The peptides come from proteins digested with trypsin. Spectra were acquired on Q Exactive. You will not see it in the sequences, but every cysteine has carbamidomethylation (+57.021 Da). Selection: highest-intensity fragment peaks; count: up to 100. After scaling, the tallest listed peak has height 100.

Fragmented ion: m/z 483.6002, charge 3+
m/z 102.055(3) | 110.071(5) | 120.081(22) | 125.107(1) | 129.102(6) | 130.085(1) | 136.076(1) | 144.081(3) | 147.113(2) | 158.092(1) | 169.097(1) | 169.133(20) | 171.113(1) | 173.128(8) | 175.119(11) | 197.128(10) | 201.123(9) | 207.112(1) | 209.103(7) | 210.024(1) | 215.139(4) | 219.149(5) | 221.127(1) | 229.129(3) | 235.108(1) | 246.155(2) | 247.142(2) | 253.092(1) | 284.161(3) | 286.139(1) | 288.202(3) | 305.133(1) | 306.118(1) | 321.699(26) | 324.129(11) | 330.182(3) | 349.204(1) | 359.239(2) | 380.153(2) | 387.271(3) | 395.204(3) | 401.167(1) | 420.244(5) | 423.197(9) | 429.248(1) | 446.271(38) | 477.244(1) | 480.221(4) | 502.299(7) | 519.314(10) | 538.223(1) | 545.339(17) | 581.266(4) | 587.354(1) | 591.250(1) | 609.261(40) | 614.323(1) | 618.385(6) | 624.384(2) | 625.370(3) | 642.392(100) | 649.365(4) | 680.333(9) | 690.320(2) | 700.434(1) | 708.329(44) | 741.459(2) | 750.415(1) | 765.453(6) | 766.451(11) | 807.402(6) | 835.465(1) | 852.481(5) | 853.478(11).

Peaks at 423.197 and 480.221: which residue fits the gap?
Difference 57.024, in line with glycine (G) (residue mass 57.021).

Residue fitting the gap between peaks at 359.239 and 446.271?
The observed gap, 87.032, agrees with the residue mass of serine (S), 87.032.

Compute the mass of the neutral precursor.
(m/z − 1.00728) × 3 = 1447.779 Da.

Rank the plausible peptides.
AHDVGEVVPVSLAR
Certainty: 99%

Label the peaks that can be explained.
175.119 → y1 +R
246.155 → y2 +A
359.239 → y3 +L
446.271 → y4 +S
545.339 → y5 +V
642.392 → y6 +P
321.699 → y6^2+
741.459 → y7 +V
209.103 → b2 +AH
324.129 → b3 +D
423.197 → b4 +V
480.221 → b5 +G
609.261 → b6 +E
305.133 → b6^2+
708.329 → b7 +V
807.402 → b8 +V
158.092 → y1-NH3
229.129 → y2-NH3
429.248 → y4-NH3
624.384 → y6-H2O
625.370 → y6-NH3
306.118 → b3-H2O
591.250 → b6-H2O
690.320 → b7-H2O
395.204 → a4
581.266 → a6
680.333 → a7
169.133 → int. VP-CO
173.128 → int. SL-CO
197.128 → int. VP
201.123 → int. SL
253.092 → int. HD
284.161 → int. PVS
286.139 → int. VGE
401.167 → int. DVGE
102.055 → immonium E
110.071 → immonium H

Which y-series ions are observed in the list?
y1, y2, y3, y4, y5, y6 and y7.

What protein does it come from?
Serine protease (RAM_05435, A0A9R0U6G6), residues 481 to 494.

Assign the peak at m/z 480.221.
The ion b5 gives the peak at m/z 480.221; it corresponds to the first 5 residues (AHDVG), charge 1+.

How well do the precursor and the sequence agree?
Calculation gives m/z 483.6001, hence an error of +0.3 ppm.